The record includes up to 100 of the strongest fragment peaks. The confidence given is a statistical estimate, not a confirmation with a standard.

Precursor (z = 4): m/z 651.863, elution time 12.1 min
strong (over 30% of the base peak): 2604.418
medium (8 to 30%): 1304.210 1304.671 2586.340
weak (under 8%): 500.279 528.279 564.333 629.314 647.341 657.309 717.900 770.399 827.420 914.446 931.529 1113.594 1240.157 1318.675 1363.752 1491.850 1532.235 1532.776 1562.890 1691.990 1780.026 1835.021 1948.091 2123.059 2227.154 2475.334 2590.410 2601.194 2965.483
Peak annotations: a4 (500.279), b4 (528.279), y15+++ (564.333), b5 (657.309), b6 (770.399), b7 (827.420), b8 (914.446), b10 (1113.594), y12 (1363.752), y13 (1491.850), y14 (1562.890), y17 (1835.021), y18 (1948.091), p (2604.418)
Top hit: RIEEELGSKAKFAGRSFRNPLAK
Assignment confidence: fairly high, 90%
Modified residues: none | Molecular formula: C115H190N36O33 | Share of listed intensity explained: 68% | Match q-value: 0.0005 | Neutral mass: 2603.423 Da | Stretches of unproven order: R1-E4, F12-K23

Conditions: The material is from Mus musculus. The peptides were analyzed without enzymatic digestion. Acquisition instrument: timsTOF Pro.